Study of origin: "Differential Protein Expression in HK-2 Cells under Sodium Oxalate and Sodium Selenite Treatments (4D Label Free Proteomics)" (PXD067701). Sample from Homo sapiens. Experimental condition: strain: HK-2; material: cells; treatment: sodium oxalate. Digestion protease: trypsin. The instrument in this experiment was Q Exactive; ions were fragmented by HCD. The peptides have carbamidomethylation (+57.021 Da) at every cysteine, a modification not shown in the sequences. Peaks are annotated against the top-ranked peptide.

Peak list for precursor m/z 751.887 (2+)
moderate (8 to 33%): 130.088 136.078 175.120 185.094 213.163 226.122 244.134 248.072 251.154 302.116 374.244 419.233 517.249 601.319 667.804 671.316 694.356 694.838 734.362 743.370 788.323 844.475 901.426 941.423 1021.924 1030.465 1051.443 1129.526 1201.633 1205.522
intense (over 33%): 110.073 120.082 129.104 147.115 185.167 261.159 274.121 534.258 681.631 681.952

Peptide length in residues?
Its length is 12 residues.

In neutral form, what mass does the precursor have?
1501.759 Da, where the mass equals 2 times (m/z − 1.00728).

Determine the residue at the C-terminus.
K, lysine.

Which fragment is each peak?
147.12 (y1 +K), 261.16 (y2 +N), 374.24 (y3 +L), 844.48 (y7), 1201.63 (y10 +NDK), 601.32 (y10 2+), 694.36 (y11 2+ +W), 302.12 (b2 +DW), 788.32 (b6), 901.43 (b7 +I), 1030.47 (b8 +E), 1129.53 (b9 +V), 129.10 (y1-H2O), 130.09 (y1-NH3), 244.13 (y2-NH3), 274.12 (a2), 743.37 (precursor-NH3 2+)

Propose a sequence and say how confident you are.
DWNDKEIEVLNK 0.99

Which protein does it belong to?
Obg-like ATPase 1 (OLA1, Q9NTK5), residues 205 to 216.

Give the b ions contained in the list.
b2, b6, b7, b8 and b9.

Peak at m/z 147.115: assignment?
m/z 147.115, ion y1, the last residue (K), charge 1+.

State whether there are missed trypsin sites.
Cleavage was missed after K5, for a total of 1.